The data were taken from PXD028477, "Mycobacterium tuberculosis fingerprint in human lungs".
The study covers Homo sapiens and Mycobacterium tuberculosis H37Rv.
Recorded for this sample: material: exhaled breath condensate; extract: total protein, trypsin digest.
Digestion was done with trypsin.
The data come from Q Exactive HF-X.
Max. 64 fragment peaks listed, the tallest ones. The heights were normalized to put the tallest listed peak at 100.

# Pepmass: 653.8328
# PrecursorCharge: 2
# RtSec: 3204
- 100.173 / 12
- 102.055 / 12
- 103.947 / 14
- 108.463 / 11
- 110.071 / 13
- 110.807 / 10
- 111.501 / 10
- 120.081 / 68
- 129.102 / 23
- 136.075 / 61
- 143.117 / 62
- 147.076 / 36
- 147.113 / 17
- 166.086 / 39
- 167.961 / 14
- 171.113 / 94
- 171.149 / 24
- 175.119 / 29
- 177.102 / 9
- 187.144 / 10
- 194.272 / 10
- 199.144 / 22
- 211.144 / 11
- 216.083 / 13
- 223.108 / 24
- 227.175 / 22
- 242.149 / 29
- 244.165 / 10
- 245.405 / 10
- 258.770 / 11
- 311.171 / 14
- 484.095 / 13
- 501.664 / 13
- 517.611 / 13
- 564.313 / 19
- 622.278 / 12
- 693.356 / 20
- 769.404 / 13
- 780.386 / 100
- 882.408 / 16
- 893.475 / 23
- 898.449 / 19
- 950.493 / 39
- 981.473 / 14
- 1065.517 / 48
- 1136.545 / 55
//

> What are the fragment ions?
175.119 is y1 +R | 564.313 is y4 +FLE | 693.356 is y5 +E | 780.386 is y6 +S | 893.475 is y7 +I | 950.493 is y8 +G | 1065.517 is y9 +D | 1136.545 is y10 +A | 171.113 is b2 +VA | 242.149 is b3 +A | 143.117 is a2 | 102.055 is E immonium | 120.081 is F immonium

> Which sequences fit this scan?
{"VAADGISEFLER": "99%"}

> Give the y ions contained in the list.
y1, y4, y5, y6, y7, y8, y9 and y10.